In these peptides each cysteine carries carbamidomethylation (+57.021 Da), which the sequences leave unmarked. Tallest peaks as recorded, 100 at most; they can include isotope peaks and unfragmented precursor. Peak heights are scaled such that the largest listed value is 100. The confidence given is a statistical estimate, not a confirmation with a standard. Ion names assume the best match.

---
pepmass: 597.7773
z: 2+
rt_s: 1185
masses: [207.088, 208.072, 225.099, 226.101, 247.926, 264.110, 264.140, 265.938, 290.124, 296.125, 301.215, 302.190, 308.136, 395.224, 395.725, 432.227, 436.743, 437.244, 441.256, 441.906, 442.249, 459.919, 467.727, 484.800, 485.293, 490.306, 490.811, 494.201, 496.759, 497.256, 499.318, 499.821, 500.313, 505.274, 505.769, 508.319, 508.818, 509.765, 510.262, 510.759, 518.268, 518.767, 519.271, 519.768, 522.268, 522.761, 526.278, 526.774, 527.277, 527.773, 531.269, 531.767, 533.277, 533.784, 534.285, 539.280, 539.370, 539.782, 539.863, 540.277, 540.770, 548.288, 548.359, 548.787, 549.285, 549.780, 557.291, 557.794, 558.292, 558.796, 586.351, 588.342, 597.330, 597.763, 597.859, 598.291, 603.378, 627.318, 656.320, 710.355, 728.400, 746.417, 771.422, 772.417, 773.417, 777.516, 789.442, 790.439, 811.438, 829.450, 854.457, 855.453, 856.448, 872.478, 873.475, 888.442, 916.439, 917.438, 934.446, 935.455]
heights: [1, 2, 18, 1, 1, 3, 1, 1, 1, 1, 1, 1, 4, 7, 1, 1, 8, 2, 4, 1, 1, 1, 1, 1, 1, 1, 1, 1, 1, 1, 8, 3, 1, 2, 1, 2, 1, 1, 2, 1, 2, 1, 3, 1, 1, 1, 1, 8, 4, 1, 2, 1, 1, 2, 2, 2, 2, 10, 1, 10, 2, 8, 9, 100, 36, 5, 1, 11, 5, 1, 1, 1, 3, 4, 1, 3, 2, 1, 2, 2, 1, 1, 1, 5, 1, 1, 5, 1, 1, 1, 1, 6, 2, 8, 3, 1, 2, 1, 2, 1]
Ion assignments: 441.256 [y3], 603.378 [y4], 302.190 [y4++], 789.442 [y6], 395.224 [y6++], 225.099 [b2], 586.351 [y4-NH3], 772.417 [y6-NH3], 872.478 [y7-H3PO4], 436.743 [y7-H3PO4++], 505.274 [y8-H3PO4++], 207.088 [b2-H2O], 308.136 [b3-H3PO4], 494.201 [b5-H3PO4], 656.320 [b6-H3PO4], 916.439 [b8-H3PO4], 548.787 [precursor-H3PO4++], 226.101 [b2 isotope], 395.725 [y6++ isotope], 437.244 [y7-H3PO4++ isotope], 549.285 [precursor-H3PO4++ isotope], 773.417 [y6-NH3 isotope], 790.439 [y6 isotope], 873.475 [y7-H3PO4 isotope], 917.438 [b8-H3PO4 isotope]
Ranked matches: {"SHT[+79.9663]GER[+6.0201]PYR[+6.0201]": "99%"}
Chemical formula: C34[13C]12H72N17O18P
Calculated monoisotopic mass: 1193.5381 Da
Error: +1.6 ppm
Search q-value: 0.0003
Neutral mass: 1193.540 Da

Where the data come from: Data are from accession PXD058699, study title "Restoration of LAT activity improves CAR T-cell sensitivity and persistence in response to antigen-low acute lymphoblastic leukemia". The sample was taken from Homo sapiens. The protease here was trypsin. Peptides were fragmented with HCD and the spectra were recorded on Q Exactive HF-X.